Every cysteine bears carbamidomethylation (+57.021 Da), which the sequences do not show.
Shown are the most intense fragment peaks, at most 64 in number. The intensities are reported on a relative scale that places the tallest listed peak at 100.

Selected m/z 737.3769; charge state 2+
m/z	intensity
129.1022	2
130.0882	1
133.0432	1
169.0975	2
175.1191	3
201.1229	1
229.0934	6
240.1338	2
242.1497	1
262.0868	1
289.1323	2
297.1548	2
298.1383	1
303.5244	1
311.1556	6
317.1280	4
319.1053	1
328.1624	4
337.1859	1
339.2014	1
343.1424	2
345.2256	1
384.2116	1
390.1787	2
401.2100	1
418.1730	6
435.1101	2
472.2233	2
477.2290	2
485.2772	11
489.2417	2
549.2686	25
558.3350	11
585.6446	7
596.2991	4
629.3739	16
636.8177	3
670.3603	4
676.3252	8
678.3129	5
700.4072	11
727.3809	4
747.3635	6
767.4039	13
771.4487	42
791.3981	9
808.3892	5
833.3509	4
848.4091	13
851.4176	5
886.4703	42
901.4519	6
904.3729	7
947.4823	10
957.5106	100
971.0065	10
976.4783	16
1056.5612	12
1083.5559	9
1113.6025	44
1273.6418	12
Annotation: 175.1191 -> y1 +R, 345.2256 -> y3 +VA, 558.3350 -> y6 +GGV, 629.3739 -> y7 +A, 700.4072 -> y8 +A, 771.4487 -> y9 +A, 886.4703 -> y10 +D, 957.5106 -> y11 +A, 1056.5612 -> y12 +V, 1113.6025 -> y13 +G, 1273.6418 -> y14 +C, 201.1229 -> b2 +VT, 418.1730 -> b4 +CG, 343.1424 -> b3-H2O, 390.1787 -> a4, 262.0868 -> internal TC, 317.1280 -> internal CGV, 319.1053 -> internal TCG, 133.0432 -> Imm-C(cam)
Shortlist:
1. VTCGVADAAAGGVVAR, very strong, 99%
Mods: only the fixed ones
Monoisotopic mass: 1472.7406 Da
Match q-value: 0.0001
Protein match: Sucrose phosphatase-like domain-containing protein (CHLRE_36g759647v5, A0A2K3CMV5)
Residues whose order the peaks leave open: V1-T2, G11-V13, V14-A15
Apparently also in the isolation window: NNVEAGVLEPAM(+15.99)SK [z=2] - 229.0934 -> b2, 328.1624 -> b3, 549.2686 -> y5, 678.3129 -> y6, 791.3981 -> y7, 947.4823 -> y9

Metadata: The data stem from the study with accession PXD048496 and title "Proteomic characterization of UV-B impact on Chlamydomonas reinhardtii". The material is from Chlamydomonas reinhardtii. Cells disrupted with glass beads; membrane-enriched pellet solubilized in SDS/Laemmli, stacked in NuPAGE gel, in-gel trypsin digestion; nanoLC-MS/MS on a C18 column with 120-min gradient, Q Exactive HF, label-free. Proteins were subjected to digestion with trypsin. The mass spectrometer used for acquisition was Q Exactive HF.